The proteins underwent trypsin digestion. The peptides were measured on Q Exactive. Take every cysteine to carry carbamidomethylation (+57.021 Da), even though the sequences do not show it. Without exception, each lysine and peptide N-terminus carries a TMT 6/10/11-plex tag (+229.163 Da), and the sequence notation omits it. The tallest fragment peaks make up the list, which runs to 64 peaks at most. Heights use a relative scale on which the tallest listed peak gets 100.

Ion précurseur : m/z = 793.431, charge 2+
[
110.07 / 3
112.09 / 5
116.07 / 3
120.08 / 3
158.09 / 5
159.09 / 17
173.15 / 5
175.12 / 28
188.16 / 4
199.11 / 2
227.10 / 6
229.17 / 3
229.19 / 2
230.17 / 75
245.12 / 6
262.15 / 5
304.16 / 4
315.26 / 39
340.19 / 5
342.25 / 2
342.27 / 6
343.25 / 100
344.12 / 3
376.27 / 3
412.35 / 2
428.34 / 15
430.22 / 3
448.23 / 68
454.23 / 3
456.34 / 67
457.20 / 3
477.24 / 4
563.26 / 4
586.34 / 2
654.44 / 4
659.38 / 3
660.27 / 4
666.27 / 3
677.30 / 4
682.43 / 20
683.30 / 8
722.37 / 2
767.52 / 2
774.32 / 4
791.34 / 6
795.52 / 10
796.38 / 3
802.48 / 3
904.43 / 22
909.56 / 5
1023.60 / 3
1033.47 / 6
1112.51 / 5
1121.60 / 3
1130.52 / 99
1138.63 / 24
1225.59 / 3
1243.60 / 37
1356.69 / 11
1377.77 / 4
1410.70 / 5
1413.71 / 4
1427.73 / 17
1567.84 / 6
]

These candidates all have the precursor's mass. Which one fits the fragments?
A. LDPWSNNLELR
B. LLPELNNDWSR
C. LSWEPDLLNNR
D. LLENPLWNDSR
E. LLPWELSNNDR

LLPELNNDWSR, option B. Matched b and y fragment ions: 3 for A, 17 for B, 3 for C, 8 for D and 6 for E.

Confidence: high, 99%
Fragment ions:
* 343.25 = b1+
* 1130.52 = y9+
* 230.17 = intact tag
* 448.23 = y3+
* 456.34 = b2+
* 315.26 = a1+
* 1243.60 = y10+
* 175.12 = y1+
* 1138.63 = b8+
* 904.43 = y7+
* 682.43 = b4+
* 159.09 = immonium W
* 428.34 = a2+
* 795.52 = b5+
* 683.30 = int(PELNND)
* 245.12 = y2-NH3+
* 1033.47 = y8+
* 227.10 = int(PE)
* 791.34 = y6+
* 112.09 = immonium R-NH3
* 909.56 = b6+
* 340.19 = int(LPE)
* 1112.51 = y9-H2O+
* 158.09 = y1-NH3+
* 262.15 = y2+
* 774.32 = y6-NH3+
* 677.30 = y5+
* 563.26 = y4+
* 654.44 = a4+
* 660.27 = y5-NH3+
* 454.23 = int(PELN)
* 430.22 = y3-H2O+
* 1023.60 = b7+
* 344.12 = int(NND)
* 457.20 = int(LNND)
* 1225.59 = y10-H2O+
* 1121.60 = b8-NH3+
* 199.11 = int(PE-CO)
* 767.52 = a5+